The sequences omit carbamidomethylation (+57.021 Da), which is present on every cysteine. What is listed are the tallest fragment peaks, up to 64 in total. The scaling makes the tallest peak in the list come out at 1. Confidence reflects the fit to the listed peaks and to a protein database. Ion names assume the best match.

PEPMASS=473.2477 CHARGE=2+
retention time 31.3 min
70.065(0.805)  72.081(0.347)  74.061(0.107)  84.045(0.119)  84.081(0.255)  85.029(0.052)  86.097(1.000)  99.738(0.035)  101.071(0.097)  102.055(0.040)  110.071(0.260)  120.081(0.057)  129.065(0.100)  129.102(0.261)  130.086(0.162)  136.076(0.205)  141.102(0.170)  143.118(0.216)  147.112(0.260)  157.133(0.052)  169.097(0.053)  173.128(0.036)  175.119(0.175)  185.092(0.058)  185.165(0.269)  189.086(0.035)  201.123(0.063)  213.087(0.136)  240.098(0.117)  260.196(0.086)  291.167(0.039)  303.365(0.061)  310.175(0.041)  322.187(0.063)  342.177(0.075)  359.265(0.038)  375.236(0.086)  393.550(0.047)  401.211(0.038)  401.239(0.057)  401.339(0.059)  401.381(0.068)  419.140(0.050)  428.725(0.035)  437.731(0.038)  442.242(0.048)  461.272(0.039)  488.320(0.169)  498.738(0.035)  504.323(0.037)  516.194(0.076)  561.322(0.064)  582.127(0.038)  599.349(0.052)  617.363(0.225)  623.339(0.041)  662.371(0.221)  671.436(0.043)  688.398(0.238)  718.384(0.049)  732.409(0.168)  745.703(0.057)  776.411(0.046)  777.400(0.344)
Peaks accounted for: y1 at 147.112, y2 at 260.196, y3 at 359.265, y5 at 561.322, y6 at 662.371, y7 at 777.400, y8 2+ at 437.731, b2 at 169.097, y1-H2O at 129.102, y1-NH3 at 130.086, y8-H2O 2+ at 428.725, a2 at 141.102, int. PD-CO at 185.092, int. TS at 189.086, int. PD at 213.087, int. DTSD at 419.140, int. PDTSD at 516.194, imm. P at 70.065, imm. V at 72.081, imm. T at 74.061, imm. K-NH3 at 84.081, imm. L/I at 86.097
Possible peptides:
1) APDTSDVLK (almost certain)
Mods: none; Chemical formula: C40H68N10O16; Matched intensity: 55%; Cleavages seen: 7 of 8; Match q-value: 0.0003

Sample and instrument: The sample comes from Schistosoma mansoni. Recorded for this sample: material: esophageal fragment of adult worm; time: adult, 45 days after mouse infection. The protease used was trypsin. Data acquired on Q Exactive HF.